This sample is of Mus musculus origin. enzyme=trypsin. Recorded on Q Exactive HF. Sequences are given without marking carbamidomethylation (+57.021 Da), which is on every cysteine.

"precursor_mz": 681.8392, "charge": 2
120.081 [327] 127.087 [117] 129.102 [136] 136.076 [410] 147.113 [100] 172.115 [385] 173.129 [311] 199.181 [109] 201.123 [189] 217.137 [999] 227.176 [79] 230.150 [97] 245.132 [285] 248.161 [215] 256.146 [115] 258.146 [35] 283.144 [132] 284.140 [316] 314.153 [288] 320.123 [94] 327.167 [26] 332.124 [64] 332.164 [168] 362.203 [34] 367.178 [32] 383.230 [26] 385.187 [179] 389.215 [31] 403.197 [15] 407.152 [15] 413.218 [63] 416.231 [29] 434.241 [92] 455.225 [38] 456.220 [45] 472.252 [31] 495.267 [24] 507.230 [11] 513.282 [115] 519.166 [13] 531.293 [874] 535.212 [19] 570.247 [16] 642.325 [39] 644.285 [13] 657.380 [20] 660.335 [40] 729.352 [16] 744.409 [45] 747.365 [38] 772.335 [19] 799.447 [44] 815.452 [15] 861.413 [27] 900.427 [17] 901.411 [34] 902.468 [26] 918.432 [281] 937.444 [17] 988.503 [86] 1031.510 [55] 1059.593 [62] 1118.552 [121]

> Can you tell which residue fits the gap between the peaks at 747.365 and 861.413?
Delta = 114.048; match: asparagine (N) (residue mass 114.043).

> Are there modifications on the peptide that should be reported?
The answer is no.

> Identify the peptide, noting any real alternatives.
MLSLGNSEPWTK [very high, 99%]

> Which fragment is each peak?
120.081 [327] [n/a] 127.087 [117] [n/a] 129.102 [136] [y1-H2O] 136.076 [410] [n/a] 147.113 [100] [y1] 172.115 [385] [n/a] 173.129 [311] [internal LS-CO] 199.181 [109] [n/a] 201.123 [189] [internal LS] 217.137 [999] [a2] 227.176 [79] [n/a] 230.150 [97] [y2-H2O] 245.132 [285] [b2] 248.161 [215] [y2] 256.146 [115] [internal PW-CO] 258.146 [35] [internal SLG] 283.144 [132] [n/a] 284.140 [316] [internal PW] 314.153 [288] [b3-H2O] 320.123 [94] [n/a] 327.167 [26] [n/a] 332.124 [64] [n/a] 332.164 [168] [b3] 362.203 [34] [n/a] 367.178 [32] [internal PWT-H2O] 383.230 [26] [n/a] 385.187 [179] [internal PWT] 389.215 [31] [n/a] 403.197 [15] [n/a] 407.152 [15] [n/a] 413.218 [63] [n/a] 416.231 [29] [y3-H2O] 434.241 [92] [y3] 455.225 [38] [n/a] 456.220 [45] [n/a] 472.252 [31] [n/a] 495.267 [24] [n/a] 507.230 [11] [n/a] 513.282 [115] [y4-H2O] 519.166 [13] [n/a] 531.293 [874] [y4] 535.212 [19] [n/a] 570.247 [16] [n/a] 642.325 [39] [y5-H2O] 644.285 [13] [n/a] 657.380 [20] [n/a] 660.335 [40] [y5] 729.352 [16] [y6-H2O] 744.409 [45] [n/a] 747.365 [38] [y6] 772.335 [19] [n/a] 799.447 [44] [n/a] 815.452 [15] [n/a] 861.413 [27] [y7] 900.427 [17] [y8-H2O] 901.411 [34] [y8-NH3] 902.468 [26] [n/a] 918.432 [281] [y8] 937.444 [17] [n/a] 988.503 [86] [n/a] 1031.510 [55] [y9] 1059.593 [62] [n/a] 1118.552 [121] [y10]